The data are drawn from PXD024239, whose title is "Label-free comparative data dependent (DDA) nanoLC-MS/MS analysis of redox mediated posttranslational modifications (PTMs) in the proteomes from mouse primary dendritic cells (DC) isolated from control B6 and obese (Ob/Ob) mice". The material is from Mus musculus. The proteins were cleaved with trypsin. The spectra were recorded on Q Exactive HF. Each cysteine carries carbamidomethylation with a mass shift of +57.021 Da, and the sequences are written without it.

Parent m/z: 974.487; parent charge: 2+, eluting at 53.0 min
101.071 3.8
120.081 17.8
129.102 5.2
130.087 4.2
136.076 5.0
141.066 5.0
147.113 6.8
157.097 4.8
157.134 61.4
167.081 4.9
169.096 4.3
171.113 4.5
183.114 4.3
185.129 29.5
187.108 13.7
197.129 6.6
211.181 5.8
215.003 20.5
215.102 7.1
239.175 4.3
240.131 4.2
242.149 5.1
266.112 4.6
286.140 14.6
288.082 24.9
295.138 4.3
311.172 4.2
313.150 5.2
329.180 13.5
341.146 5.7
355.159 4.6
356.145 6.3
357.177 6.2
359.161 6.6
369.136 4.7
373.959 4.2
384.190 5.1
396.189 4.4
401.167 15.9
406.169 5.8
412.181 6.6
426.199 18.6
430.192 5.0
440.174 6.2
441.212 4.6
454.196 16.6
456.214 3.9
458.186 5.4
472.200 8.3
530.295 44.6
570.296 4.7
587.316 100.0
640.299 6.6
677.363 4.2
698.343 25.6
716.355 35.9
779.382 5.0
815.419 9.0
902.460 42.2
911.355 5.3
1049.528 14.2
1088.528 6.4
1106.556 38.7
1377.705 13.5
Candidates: {"AIGDDVGTLGFSVEGPSQAK": 0.99}
PTMs: none; Matched intensity: 77%; Cleavages seen: 13 of 19; Organism: Mus musculus; Precursor neutral mass: 1946.959 Da; Order taken from the database: A1-I2, G7-L9, P16-A19
What each peak is: y1+ at 147.113; y5+ at 530.295; y6+ at 587.316; y7+ at 716.355; y8+ at 815.419; y9+ at 902.460; y10+ at 1049.528; y11+ at 1106.556; y14+ at 1377.705; b2+ at 185.129; b3+ at 242.149; b4+ at 357.177; b5+ at 472.200; y1-H2O+ at 129.102; y1-NH3+ at 130.087; y3-NH3+ at 329.180; y6-NH3+ at 570.296; y7-H2O+ at 698.343; y11-H2O+ at 1088.528; b5-H2O+ at 454.196; a2+ at 157.134; internal VG at 157.097; internal SV-H2O at 169.096; internal IG at 171.113; internal SV at 187.108; internal DV at 215.102; internal IGD at 286.140; internal GDD at 288.082; internal PSQ-H2O at 295.138; internal PSQ at 313.150; internal PSQA at 384.190; internal IGDD at 401.167; Q immonium at 101.071; F immonium at 120.081